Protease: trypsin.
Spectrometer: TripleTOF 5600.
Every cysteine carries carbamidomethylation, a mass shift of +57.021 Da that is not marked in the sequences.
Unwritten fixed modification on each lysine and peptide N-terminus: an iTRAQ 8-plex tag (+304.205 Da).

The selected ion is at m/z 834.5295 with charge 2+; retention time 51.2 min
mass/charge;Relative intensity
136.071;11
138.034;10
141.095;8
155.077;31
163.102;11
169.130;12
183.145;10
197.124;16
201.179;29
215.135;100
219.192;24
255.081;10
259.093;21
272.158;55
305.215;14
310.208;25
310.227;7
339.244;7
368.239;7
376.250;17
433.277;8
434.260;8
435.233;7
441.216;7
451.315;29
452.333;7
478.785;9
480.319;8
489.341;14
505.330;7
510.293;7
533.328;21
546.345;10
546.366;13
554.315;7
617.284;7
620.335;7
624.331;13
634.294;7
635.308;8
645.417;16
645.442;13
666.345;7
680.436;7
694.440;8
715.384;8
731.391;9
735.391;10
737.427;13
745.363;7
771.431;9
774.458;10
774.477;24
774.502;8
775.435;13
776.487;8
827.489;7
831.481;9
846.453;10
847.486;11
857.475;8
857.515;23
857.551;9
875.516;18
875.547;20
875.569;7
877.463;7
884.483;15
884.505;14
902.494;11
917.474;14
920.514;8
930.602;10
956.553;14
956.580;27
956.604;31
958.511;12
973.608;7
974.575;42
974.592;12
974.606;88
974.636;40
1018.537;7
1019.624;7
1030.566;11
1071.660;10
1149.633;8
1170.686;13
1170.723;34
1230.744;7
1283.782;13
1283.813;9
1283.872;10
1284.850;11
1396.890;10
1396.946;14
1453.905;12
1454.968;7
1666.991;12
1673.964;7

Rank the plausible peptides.
ALGVETVPVLIGPV
How sure: very high, 99%

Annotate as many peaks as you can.
y2 = 215.135, y3 = 272.158, y7 = 694.440, b1 = 376.250, b2 = 489.341, b3 = 546.345, b4 = 645.417, b5 = 774.458, b6 = 875.516, b7 = 974.575, b9 = 1170.686, b10 = 1283.782, b11 = 1396.890, b12 = 1453.905, b6-H2O = 857.515, b7-H2O = 956.580, int. PVL = 310.208

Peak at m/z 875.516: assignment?
m/z 875.516, ion b6, the first 6 residues (ALGVET), charge 1+.

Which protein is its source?
5-methyltetrahydropteroyltriglutamate--homocysteine S-methyltransferase (Ahy_B06g084100, A0A444YR86), residues 183 to 196 (shared; other genes: 1).

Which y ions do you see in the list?
y2, y3 and y7.